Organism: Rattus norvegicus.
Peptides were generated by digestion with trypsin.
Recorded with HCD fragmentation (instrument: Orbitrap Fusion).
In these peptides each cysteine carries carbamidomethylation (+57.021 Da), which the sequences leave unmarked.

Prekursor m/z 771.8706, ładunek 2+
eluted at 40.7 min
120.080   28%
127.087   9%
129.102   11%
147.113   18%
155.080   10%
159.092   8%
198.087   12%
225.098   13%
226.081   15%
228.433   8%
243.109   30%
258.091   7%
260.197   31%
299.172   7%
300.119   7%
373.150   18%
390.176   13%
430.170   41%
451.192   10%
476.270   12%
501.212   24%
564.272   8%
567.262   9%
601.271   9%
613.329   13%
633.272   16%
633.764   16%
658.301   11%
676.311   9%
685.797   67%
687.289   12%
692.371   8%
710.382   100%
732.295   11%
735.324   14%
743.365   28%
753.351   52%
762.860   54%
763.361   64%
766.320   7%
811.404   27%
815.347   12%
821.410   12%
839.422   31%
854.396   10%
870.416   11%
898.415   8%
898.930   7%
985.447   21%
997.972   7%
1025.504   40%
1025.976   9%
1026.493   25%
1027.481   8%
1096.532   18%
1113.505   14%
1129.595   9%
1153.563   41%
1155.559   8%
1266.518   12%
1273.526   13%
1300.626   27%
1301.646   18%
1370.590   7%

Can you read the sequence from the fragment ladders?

A precursor at m/z 771.8706 with charge 2+ means a neutral mass of 1541.727 Da.

y-ion series, C-terminus onward, starting at 19.018 (water plus a proton):
y1 147.113: +128.095 = K
y2 260.197: +113.084 = L/I
y4 476.270: +216.073 = possibly D + T, or E + S
y5 613.329: +137.059 = H
y6 710.382: +97.053 = P
y7 839.422: +129.040 = E
y8 1025.504: +186.082 = W
y9 1096.532: +71.028 = A
y10 1153.563: +57.031 = G
y11 1300.626: +147.063 = F
Remainder from the last y ion to MH+: 242.11 = possibly E + L/I, or N + Q

Stepping through the b ions from the N-terminus, beginning from a proton (1.007):
b2 243.109: +242.102 = possibly N + Q
b3 390.176: +147.067 = F

From these steps alone: (242.102 Da)FGAWEPH(216.073 Da)LK. Leu and Ile weigh the same, so both are written L.

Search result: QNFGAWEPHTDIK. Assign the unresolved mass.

The gap of 242.102 is QN, calculated 242.102.
The gap of 216.073 is TD, calculated 216.075.
Calculated mass 1541.726 Da; observed 1541.727 Da.

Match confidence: almost certain, 99%
Fragment assignments: 120.080 F immonium, 129.102 y1-H2O, 147.113 y1, 159.092 W immonium, 225.098 b2-H2O, 226.081 b2-NH3, 243.109 b2, 260.197 y2, 373.150 b3-NH3, 390.176 b3, 430.170 b4-NH3, 451.192 internal-PHTD, 476.270 y4, 501.212 b5-NH3, 613.329 y5, 633.272 b11-H2O²⁺, 633.764 b11-NH3²⁺, 687.289 b6-NH3, 692.371 y6-H2O, 710.382 y6, 762.860 parent-H2O²⁺, 763.361 parent-NH3²⁺, 815.347 b7-H2O, 821.410 y7-H2O, 839.422 y7, 1025.504 y8, 1096.532 y9, 1153.563 y10, 1266.518 b11-NH3, 1300.626 y11